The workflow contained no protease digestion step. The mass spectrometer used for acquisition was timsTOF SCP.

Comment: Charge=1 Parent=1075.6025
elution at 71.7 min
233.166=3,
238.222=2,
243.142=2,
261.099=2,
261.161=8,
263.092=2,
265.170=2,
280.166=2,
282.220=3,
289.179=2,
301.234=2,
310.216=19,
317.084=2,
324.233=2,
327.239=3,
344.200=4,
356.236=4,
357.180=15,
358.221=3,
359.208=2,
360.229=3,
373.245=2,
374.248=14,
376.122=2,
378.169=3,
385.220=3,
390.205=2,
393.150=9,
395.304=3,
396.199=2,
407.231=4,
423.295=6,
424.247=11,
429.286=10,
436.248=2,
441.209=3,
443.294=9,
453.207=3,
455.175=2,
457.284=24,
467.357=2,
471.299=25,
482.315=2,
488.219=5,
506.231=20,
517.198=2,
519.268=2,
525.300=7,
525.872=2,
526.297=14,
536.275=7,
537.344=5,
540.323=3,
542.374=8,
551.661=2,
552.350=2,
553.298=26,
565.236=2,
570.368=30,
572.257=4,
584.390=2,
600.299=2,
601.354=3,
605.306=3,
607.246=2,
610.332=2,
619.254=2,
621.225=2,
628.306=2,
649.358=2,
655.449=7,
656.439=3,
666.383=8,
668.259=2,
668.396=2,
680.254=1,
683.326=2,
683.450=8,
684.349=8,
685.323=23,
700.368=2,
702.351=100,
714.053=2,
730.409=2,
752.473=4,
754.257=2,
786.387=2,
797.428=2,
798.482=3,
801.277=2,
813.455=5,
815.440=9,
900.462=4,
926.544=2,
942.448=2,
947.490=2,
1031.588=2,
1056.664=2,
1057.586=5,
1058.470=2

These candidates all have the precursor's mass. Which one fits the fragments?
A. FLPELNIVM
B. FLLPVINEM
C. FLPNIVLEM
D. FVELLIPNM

Which one? B, FLLPVINEM. Matching the b and y ions to the spectrum gives 4 for A, 11 for B, 4 for C and 1 for D.

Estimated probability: 99%
Annotation: 702.35 = y6, 570.37 = b5, 553.30 = int PVINE, 471.30 = b4, 685.32 = y6-NH3, 506.23 = y4, 310.22 = int LPV, 357.18 = int INE, 374.25 = b3, 393.15 = y3, 815.44 = y7, 542.37 = a5, 261.16 = b2, 683.45 = b6, 684.35 = y6-H2O, 655.45 = a6, 423.30 = int LLPV, 1057.59 = prec-H2O, 488.22 = y4-H2O, 605.31 = y5, 233.17 = a2, 797.43 = y7-H2O, 926.54 = b8, 324.23 = int LLP, 552.35 = b5-H2O